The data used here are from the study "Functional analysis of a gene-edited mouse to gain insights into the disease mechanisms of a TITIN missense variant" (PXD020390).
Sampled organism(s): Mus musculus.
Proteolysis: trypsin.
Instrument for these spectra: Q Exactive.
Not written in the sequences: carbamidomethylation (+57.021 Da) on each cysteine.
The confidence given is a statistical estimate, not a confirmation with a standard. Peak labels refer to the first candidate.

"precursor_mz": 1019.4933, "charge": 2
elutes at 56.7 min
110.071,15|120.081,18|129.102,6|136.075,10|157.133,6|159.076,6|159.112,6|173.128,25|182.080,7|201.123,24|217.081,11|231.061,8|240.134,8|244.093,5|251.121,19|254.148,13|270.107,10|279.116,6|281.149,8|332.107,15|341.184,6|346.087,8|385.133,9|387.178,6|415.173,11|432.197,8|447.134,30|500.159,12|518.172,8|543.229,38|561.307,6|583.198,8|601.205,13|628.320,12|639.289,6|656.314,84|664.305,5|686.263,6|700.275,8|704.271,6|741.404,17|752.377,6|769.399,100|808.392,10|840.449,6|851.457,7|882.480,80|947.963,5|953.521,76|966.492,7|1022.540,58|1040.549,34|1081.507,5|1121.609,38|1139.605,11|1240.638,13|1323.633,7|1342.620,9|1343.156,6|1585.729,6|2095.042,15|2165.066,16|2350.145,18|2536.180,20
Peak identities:
mz,ion
182.080,y1
281.149,y2
415.173,b4
543.229,b5
656.314,b6
769.399,b7
882.480,b8
953.521,b9
1040.549,b10
1139.605,b11
1585.729,b15
639.289,b6-NH3
752.377,b7-NH3
1022.540,b10-H2O
1121.609,b11-H2O
561.307,b11-H2O^2
387.178,a4
628.320,a6
741.404,a7
159.076,internal-AS
173.128,internal-VT-CO
201.123,internal-VT
217.081,internal-TD
231.061,internal-DD
332.107,internal-TDD
346.087,internal-DDD
447.134,internal-TDDD
110.071,imm(H)
136.075,imm(Y)
Assignment: GGYHQLIIASVTDDDATVY, probability 0.99
Modifications: none
Molecular formula: C90H136N22O32
Explained intensity: 69%
Protein: Titin (Ttn, A2ASS6)
Protein positions: 32771-32789
Neutral mass: 2036.972 Da